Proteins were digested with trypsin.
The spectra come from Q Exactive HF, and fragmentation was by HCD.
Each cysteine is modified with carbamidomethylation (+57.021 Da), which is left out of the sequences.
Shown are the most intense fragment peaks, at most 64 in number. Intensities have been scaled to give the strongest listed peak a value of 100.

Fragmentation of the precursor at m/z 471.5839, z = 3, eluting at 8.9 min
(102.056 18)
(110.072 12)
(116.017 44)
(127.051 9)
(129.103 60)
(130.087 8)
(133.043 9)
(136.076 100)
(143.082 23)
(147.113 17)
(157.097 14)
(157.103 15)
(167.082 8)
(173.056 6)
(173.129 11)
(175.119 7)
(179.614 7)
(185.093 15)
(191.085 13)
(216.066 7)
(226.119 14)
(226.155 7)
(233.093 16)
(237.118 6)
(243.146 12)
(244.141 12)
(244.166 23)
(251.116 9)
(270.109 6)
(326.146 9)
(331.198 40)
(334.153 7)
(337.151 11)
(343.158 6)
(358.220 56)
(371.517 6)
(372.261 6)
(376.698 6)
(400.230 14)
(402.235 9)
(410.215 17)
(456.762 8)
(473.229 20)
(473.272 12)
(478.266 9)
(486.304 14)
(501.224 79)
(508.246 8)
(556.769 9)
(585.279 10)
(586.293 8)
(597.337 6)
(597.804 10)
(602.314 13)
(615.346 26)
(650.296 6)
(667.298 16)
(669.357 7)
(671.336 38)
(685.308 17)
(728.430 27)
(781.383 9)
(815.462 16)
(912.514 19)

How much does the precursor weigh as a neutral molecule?
1411.730 Da, the result of (m/z minus 1.00728) times 3.

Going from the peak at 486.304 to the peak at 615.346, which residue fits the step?
The difference is 129.042, which corresponds to glutamate (E), residue mass 129.043.

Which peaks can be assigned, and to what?
147.113 [y1 +K]; 244.166 [y2 +P]; 372.261 [y3 +K]; 486.304 [y4 +N]; 615.346 [y5 +E]; 728.430 [y6 +L]; 815.462 [y7 +S]; 912.514 [y8 +P]; 456.762 [y8++]; 244.141 [b2 +RS]; 501.224 [b4 +PC]; 251.116 [b4++]; 685.308 [b6 +PS]; 343.158 [b6++]; 129.103 [y1-H2O]; 130.087 [y1-NH3]; 226.155 [y2-H2O]; 597.337 [y5-H2O]; 667.298 [b6-H2O]; 334.153 [b6-H2O++]; 473.229 [a4]; 669.357 [internal PSLENK]; 102.056 [E immonium]; 133.043 [C(cam) immonium]

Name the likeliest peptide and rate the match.
RSPCPSLENKPK, 0.99

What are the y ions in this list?
y1, y2, y3, y4, y5, y6, y7 and y8.

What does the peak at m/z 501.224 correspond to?
The peak at m/z 501.224 is assigned to b4, which represents the first 4 residues (RSPC), charge 1+.

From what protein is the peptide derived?
Caspase-3-like (LOC116305833, A0A6P8J0G4, Actinia tenebrosa), residues 182 to 193.

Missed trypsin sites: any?
Cleavage did not occur after R1; the total is 1.